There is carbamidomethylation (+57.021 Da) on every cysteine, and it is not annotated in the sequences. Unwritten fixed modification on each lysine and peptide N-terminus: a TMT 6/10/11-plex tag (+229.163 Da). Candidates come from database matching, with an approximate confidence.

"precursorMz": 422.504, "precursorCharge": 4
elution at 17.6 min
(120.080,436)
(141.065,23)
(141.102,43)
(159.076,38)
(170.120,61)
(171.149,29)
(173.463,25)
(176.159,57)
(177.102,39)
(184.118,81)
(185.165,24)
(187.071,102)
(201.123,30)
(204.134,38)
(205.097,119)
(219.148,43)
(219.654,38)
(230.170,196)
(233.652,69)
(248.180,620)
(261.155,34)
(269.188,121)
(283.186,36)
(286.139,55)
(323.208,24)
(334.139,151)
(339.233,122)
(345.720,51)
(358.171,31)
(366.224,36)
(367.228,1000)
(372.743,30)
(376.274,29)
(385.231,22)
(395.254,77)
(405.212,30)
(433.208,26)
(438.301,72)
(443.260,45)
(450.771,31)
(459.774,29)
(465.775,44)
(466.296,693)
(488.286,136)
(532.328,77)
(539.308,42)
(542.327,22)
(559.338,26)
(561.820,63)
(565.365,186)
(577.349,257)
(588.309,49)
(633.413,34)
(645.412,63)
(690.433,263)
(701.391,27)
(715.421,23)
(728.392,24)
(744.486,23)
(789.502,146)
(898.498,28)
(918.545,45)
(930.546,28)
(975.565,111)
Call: no peptide assigned

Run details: Sample from Thermochaetoides thermophila. Conditions of this sample: strain: CGMCC 3.17990; material: mycelium; medium: CCM medium; time: 3 days growth; temperature: 30, 50 and 55 °C mixed in one TMT set; fraction: 2. The enzyme used for digestion was trypsin. The fragmentation method was HCD, and the measurements were made on Q Exactive Plus.